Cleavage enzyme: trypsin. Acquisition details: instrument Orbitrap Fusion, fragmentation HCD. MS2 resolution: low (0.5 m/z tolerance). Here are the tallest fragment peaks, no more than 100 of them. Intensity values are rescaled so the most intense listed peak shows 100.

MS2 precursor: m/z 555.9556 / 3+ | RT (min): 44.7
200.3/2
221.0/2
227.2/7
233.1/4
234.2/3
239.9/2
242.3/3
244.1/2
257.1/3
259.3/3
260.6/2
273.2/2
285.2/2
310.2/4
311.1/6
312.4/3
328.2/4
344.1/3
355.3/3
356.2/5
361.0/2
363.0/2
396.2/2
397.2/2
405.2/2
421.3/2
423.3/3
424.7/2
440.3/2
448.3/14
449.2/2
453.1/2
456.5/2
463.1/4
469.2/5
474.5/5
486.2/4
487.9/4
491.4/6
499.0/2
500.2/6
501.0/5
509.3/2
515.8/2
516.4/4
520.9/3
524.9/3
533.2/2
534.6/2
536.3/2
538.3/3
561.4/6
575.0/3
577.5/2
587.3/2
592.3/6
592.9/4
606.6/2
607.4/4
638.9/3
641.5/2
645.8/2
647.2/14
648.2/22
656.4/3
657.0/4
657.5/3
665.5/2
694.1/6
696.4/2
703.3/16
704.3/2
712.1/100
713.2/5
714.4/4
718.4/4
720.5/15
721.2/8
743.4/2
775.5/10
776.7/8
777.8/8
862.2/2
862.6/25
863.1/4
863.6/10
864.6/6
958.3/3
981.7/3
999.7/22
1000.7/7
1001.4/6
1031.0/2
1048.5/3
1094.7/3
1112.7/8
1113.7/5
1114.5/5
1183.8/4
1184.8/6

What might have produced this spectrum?
- LIQQAIHSGWRPME	near certain, 99%

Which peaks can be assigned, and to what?
b3 at 355.3 | y11-NH3^2 at 648.2 | y11^2 at 656.4 | y5 at 718.4 | y12^2 at 720.5 | y6 at 775.5 | y7 at 862.6 | y8 at 999.7 | y8 iso1 at 1000.7 | y9 at 1112.7 | y9 iso1 at 1113.7 | y10 at 1183.8

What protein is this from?
Vacuolar protein-sorting-associated protein 33 homolog (VPS33, Q94KJ7), residues 486 to 499; number of other genes with the same peptide: 2.

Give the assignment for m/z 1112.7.
m/z 1112.7 is assigned as y9, that is, the last 9 residues (IHSGWRPME), charge 1+.

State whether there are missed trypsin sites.
Missed sites: 0.

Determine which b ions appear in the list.
b3.